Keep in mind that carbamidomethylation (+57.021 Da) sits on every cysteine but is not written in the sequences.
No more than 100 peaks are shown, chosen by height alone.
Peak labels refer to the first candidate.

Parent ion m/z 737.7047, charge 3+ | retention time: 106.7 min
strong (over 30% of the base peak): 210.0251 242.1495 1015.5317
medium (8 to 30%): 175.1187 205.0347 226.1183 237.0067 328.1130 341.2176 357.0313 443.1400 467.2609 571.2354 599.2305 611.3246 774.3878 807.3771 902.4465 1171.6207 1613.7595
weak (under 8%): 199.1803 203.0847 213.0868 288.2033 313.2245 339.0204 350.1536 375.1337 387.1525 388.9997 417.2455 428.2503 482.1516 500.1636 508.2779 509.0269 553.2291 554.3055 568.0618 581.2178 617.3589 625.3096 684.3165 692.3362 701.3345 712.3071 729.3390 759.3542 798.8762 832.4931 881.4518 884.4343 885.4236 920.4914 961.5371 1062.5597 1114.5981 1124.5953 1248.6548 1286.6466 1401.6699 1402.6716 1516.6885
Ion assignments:
175.1187 → y1 +R
288.2033 → y2 +L
417.2455 → y3 +E
554.3055 → y4 +H
611.3246 → y5 +G
774.3878 → y6 +Y
902.4465 → y7 +Q
1015.5317 → y8 +I
1114.5981 → y9 +V
1171.6207 → y10 +G
1286.6466 → y11 +D
1401.6699 → y12 +D
701.3345 → y12^2
1516.6885 → y13 +D
1613.7595 → y14 +P
807.3771 → y14^2
242.1495 → b2 +(+43.01)-VV
341.2176 → b3 +V
428.2503 → b4 +S
884.4343 → y7-H2O
885.4236 → y7-NH3
692.3362 → y12-H2O^2
467.2609 → b5-H2O
313.2245 → a3
213.0868 → internal-PD
328.1130 → internal-PDD
387.1525 → internal-DDGV
443.1400 → internal-PDDD
500.1636 → internal-PDDDG
599.2305 → internal-PDDDGV
1402.6716 → y12 isotope
Candidates, best first: {"(+43.01)-VVVSGLPDDDGVIQYGHELR": "90%"}
Molecular formula: C96H151N27O33 | Explained intensity: 59% | Backbone bonds with an ion: 17 of 19 | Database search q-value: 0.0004 | From protein: Complement factor H (cfhl5, A0ABM3CBB4) | Location: 173-192 | Organism: Salmo salar | Precursor neutral mass: 2210.092 Da

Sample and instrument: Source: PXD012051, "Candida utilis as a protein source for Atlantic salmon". Species sampled: Salmo salar. The sample: material: blood plasma. Digestion enzyme: trypsin. Spectra were acquired on Q Exactive.